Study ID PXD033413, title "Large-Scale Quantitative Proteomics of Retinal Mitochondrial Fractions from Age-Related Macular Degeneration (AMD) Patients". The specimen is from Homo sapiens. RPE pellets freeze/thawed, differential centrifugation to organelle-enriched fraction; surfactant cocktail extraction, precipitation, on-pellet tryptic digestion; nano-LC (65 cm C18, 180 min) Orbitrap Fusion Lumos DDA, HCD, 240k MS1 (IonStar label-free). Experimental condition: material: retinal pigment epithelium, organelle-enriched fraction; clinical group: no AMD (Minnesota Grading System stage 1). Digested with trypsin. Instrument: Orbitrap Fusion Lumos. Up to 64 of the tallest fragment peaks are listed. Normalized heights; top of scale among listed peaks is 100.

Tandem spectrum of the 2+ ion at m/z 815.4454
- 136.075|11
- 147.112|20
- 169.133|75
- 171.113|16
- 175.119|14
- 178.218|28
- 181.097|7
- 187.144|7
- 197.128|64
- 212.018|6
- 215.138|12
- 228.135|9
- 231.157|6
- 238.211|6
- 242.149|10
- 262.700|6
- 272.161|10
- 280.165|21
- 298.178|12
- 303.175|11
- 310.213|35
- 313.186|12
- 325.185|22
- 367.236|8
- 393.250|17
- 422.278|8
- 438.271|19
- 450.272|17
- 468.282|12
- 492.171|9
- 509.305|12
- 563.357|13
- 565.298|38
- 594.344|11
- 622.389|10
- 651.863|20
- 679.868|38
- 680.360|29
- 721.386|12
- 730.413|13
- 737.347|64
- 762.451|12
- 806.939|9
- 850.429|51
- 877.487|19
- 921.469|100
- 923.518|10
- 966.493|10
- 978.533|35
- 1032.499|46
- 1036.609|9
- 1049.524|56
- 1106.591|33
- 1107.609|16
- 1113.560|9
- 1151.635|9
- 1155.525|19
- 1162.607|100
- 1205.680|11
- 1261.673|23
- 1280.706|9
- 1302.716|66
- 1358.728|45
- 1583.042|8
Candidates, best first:
* LGTPVLQALGDGDFVK, probability 0.99
Mods: none | Chemical formula: C74H120N18O23 | Calculated mass: 1628.8774 Da | Mass error: -0.7 ppm | Intensity explained: 66% | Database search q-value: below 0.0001 | Source protein: Phosphoenolpyruvate carboxykinase [GTP], mitochondrial (PCK2, Q16822) | Taxon: Homo sapiens | Order not shown by the fragments: L1-G2, G10-D11, G12-D13, F14-V15
Peak assignments:
- y11, 1162.607
- y9, 921.469
- int. PV-28, 169.133
- int. PV, 197.128
- y7, 737.347
- y10, 1049.524
- y8, 850.429
- y10-17, 1032.499
- y13, 1358.728
- y5, 565.298
- y13^2, 679.868
- int. PVL, 310.213
- y12, 1261.673
- int. TPV-18, 280.165
- y1, 147.112
- int. PVLQ, 438.271
- b5-18, 450.272
- y3, 393.250
- b2, 171.113
- b6-18, 563.357
- int. PVLQA, 509.305
- b8-18, 762.451
- y14-18^2, 721.386
- b5, 468.282
- int. LQA, 313.186
- int. TPV, 298.178
- b3, 272.161
- int. PVLQAL, 622.389
- int. LQ, 242.149
- p-17^2, 806.939
Probably mixed in: ITIPVQTFSNLQIR [z=2] - y1 175.119, b2 215.138, y7 877.487, y8 978.533, y9 1106.591, y11 1302.716